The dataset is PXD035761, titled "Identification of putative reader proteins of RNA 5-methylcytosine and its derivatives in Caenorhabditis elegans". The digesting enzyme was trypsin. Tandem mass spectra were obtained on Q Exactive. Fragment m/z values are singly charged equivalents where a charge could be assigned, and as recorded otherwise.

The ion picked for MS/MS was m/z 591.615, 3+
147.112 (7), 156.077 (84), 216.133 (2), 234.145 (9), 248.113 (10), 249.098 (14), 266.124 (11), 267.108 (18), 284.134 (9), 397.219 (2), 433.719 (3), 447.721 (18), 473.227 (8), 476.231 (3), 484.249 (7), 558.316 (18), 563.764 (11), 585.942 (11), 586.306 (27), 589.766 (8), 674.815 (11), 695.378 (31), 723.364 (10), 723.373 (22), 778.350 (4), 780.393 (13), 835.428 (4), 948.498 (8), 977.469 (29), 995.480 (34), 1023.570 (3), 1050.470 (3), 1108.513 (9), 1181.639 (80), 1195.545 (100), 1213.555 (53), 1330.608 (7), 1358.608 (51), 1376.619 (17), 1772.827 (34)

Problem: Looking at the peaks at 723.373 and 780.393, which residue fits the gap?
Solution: The gap equals 57.020 and corresponds to glycine (G), which has a residue mass of 57.021.

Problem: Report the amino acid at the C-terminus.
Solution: Residue: histidine (H).

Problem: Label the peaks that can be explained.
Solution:
  156.077 y1
  266.124 y2-H2O
  267.108 y2-NH3
  284.134 y2
  397.219 y3
  447.721 b8++
  473.227 b4
  558.316 a5
  563.764 b10++
  585.942 precursor-NH3+++
  586.306 b5
  695.378 a6
  723.373 b6
  778.350 y6
  780.393 b7
  977.469 b9-H2O
  995.480 b9
  1050.470 y9
  1108.513 b10-H2O
  1195.545 b11-H2O
  1213.555 b11
  1358.608 b12-H2O
  1376.619 b12
  1772.827 precursor

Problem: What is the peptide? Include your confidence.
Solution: RVGC(+57.02)LHGNTMSYIQH 0.99

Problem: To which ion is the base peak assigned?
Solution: For m/z 1195.545, the assignment is b11-H2O: the first 11 residues (RVGCLHGNTMS), charge 1+ after loss of water.

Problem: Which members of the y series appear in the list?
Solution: y1, y2, y3, y6 and y9.

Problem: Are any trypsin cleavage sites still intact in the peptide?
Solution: 1 left uncut: after R1.

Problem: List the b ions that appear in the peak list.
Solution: b4, b5, b6, b7, b8, b9, b10, b11 and b12.